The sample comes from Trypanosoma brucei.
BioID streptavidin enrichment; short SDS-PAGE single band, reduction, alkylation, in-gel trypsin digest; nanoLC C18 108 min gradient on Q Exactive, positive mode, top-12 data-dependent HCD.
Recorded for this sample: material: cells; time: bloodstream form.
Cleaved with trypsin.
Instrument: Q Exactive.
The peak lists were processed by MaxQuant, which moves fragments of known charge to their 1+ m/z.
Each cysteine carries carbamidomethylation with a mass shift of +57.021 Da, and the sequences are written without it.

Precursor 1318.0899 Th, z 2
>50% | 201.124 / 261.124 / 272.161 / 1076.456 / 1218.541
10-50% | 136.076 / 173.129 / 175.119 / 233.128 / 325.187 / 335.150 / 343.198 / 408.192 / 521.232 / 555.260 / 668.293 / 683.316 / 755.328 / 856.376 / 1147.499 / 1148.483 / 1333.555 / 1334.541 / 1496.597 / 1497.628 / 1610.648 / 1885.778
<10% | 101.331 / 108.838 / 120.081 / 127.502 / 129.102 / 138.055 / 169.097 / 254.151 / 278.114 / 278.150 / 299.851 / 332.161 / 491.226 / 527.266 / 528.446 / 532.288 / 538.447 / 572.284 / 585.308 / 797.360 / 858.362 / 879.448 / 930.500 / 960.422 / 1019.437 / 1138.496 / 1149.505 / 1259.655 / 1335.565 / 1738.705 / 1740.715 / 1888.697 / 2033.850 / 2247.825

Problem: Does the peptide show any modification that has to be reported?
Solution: No.

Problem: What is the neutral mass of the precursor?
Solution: The expression (m/z − 1.00728) × 2 evaluates to 2634.165 Da.

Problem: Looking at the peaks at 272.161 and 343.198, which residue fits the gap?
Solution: The separation is 71.037, consistent with alanine (A) at residue mass 71.037.

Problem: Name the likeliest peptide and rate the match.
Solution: TVAAPYFFQNYDAAGYTSFWCR
Confidence in the match: very high, 99%

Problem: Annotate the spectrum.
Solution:
175.119  y1
335.150  y2
521.232  y3
668.293  y4
755.328  y5
856.376  y6
1019.437  y7
1076.456  y8
1147.499  y9
1218.541  y10
1333.555  y11
1496.597  y12
1610.648  y13
1738.705  y14
1885.778  y15
201.124  b2
272.161  b3
343.198  b4
1138.496  y18-NH3++
254.151  b3-H2O
325.187  b4-H2O
585.308  b6-H2O
879.448  b8-H2O
173.129  a2
169.097  int AP
233.128  int PY-CO
261.124  int PY
278.114  int NY
332.161  int APY
408.192  int PYF
555.260  int PYFF
683.316  int PYFFQ
797.360  int PYFFQN
120.081  immonium F
136.076  immonium Y

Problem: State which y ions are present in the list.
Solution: y1, y2, y3, y4, y5, y6, y7, y8, y9, y10, y11, y12, y13, y14 and y15.

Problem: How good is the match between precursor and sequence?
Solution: Theoretical m/z = 1318.0892, thus error = +0.6 ppm.

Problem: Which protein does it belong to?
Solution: Elongation factor 1 gamma, putative (Tb11.01.4750, Q382L7), residues 404 to 425 (not unique: other genes encoding it, 1).